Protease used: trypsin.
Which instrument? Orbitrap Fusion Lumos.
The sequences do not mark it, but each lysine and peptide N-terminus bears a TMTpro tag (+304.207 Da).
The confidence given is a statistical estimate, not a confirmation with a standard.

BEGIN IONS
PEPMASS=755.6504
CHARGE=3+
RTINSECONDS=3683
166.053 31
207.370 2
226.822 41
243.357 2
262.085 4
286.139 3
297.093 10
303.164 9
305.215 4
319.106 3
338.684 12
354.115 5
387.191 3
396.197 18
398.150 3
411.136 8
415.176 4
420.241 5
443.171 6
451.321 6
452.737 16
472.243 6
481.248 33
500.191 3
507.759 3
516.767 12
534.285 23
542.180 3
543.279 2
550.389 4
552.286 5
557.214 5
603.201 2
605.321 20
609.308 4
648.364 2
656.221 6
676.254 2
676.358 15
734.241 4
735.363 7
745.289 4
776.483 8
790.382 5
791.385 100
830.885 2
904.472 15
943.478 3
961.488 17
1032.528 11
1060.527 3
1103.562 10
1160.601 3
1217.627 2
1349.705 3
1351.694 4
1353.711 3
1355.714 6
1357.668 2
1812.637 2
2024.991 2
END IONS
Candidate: NDAADLGAAGGM[+15.9949]GGMGGMGGMM[+15.9949], low or NDAADLGAAGGMGGM[+15.9949]GGMGGMM[+15.9949], low
Too few site-determining ions to place the modification firmly.
Measured neutral mass: 2263.929 Da
Fragment ions for the first candidate: y1 166.05, y2 297.09, y3 354.12, y4 411.14, y5 542.18, y7 656.22, b2 534.29, b3 605.32, b4 676.36, b5 791.39, b6 904.47, b7 961.49, b8 1032.53, b9 1103.56, b7-H2O 943.48, b13-CH4SO 1357.67, a4 648.36, int. GGM[+15.9949] 262.09, int. DLG 286.14, int. GGM[+15.9949]G 319.11, tag ion 305.22